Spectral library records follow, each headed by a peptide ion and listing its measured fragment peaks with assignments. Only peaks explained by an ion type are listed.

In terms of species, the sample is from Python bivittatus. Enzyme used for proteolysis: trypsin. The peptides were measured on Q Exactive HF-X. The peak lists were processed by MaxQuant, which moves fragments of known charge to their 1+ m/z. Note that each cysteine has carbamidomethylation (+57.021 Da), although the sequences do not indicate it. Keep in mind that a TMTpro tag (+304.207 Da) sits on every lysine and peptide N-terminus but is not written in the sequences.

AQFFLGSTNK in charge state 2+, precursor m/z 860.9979
```text
1720.987,100 "precursor"
798.447,40 "b4"
810.464,38 "y5"
376.251,37 "b1"
651.378,32 "b3"
504.310,31 "b2"
911.532,27 "b5"
923.547,23 "y6"
451.320,22 "y1"
305.214,22 "whole tag"
1070.616,17 "y7"
565.363,14 "y2"
753.443,12 "y4"
968.552,12 "b6"
348.256,12 "a1"
666.410,12 "y3"
770.452,12 "a4"
623.384,11 "a3"
1217.686,10 "y8"
1055.584,8 "b7"
1270.669,8 "b9"
1345.743,7 "y9"
883.536,5 "a5"
1328.716,5 "y9-NH3"
476.314,4 "a2"
1138.622,3 "b8-H2O"
120.081,3 "imm(F)"
1156.633,3 "b8"
1037.576,3 "b7-H2O"
1027.590,2 "a7"
548.337,2 "y2-NH3"
792.454,2 "y5-H2O"
```
Chance of being right: 0.99

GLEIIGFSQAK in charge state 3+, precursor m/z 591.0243
```text
717.447,100 "b4"
604.363,84 "b3"
120.081,67 "imm(F)"
451.320,65 "y1"
522.357,61 "y2"
887.552,51 "b6"
830.531,22 "b5"
737.447,19 "y4"
650.416,14 "y3"
633.389,13 "y3-NH3"
216.098,11 "internal-SQ"
475.320,11 "b2"
689.452,10 "a4"
632.405,10 "y3-H2O"
177.102,9 "internal-GF-CO"
305.214,9 "whole tag"
941.538,7 "y6"
205.097,6 "internal-GF"
699.436,5 "b4-H2O"
362.236,5 "b1"
576.368,4 "a3"
292.129,4 "internal-GFS"
235.108,4 "internal-FS"
1034.619,4 "b7"
226.164,4 "y1²⁺"
1006.627,3 "a7"
171.113,3 "internal-IG"
207.113,3 "internal-FS-CO"
884.516,3 "y5"
802.536,3 "a5"
1103.644,3 "b8-H2O"
274.119,3 "internal-GFS-H2O"
720.419,3 "y4-NH3"
360.714,3 "y4-NH3²⁺"
```
Chance of being right: 0.99

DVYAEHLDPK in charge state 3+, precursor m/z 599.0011
```text
110.072,100 "imm(H)"
548.373,93 "y2"
882.453,69 "b5"
753.411,27 "b4"
451.320,26 "y1"
1019.512,26 "b6"
682.374,22 "b3"
1247.623,22 "b8"
663.400,15 "y3"
519.310,15 "b2"
420.242,13 "b1"
305.214,9 "whole tag"
136.076,9 "imm(Y)"
854.459,7 "a5"
366.177,7 "internal-HLD"
991.517,7 "a6"
776.485,6 "y4"
251.150,5 "internal-HL"
267.109,5 "internal-EH"
223.155,5 "internal-HL-CO"
913.542,4 "y5"
725.416,3 "a4"
1132.596,3 "b7"
249.098,3 "internal-EH-H2O"
213.087,2 "internal-DP"
654.379,2 "a3"
338.145,2 "internal-AEH"
392.247,2 "a1"
201.087,2 "internal-AE"
491.317,2 "a2"
```
Chance of being right: 0.99